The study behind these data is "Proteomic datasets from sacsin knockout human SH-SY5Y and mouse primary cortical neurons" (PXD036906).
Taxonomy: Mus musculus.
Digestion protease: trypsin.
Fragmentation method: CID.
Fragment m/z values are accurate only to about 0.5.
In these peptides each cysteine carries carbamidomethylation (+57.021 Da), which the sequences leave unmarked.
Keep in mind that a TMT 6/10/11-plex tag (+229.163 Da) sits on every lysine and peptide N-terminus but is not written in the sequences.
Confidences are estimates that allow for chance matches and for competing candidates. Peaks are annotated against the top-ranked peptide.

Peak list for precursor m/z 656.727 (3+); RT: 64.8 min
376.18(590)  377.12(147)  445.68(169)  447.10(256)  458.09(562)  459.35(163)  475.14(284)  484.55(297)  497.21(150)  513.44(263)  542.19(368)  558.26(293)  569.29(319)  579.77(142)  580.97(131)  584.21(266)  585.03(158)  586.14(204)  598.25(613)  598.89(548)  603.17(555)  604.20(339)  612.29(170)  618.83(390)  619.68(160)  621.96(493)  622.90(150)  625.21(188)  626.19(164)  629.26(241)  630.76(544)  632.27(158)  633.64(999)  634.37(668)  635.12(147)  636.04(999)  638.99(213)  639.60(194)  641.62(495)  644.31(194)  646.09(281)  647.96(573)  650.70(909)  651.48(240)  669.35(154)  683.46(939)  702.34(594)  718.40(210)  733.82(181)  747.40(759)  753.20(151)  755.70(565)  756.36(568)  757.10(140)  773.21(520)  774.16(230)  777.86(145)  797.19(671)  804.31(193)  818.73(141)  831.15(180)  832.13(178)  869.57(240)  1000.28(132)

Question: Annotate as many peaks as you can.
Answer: 376.18 is y1 +K, 475.14 is y2 +V, 603.17 is y3 +Q, 702.34 is y4 +V, 773.21 is y5 +A, 1000.28 is y8 +GGI, 569.29 is y9^2 +H, 755.70 is y12^2 +PYL, 458.09 is b2 +LD, 718.40 is b4 +PY, 831.15 is b5 +L, 513.44 is b7^2 +HG, 542.19 is b8^2 +G, 598.25 is b9^2 +I, 633.64 is b10^2 +A, 683.46 is b11^2 +V, 747.40 is b12^2 +Q, 797.19 is b13^2 +V, 650.70 is parent-18^3, 377.12 is y1 13C, 774.16 is y5 13C

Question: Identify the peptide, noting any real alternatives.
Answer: LDPYLHGGIAVQVK (prob. 99%)

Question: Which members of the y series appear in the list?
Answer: y1, y2, y3, y4, y5, y8, y9 and y12.

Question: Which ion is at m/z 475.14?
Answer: The peak at m/z 475.14 is assigned to y2, which represents the last 2 residues (VK), charge 1+.

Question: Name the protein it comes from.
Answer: Ubiquitin-like modifier-activating enzyme 6 (Uba6, Q8C7R4), residues 279 to 292.

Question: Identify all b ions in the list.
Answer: b2, b4, b5, b7, b8, b9, b10, b11, b12 and b13.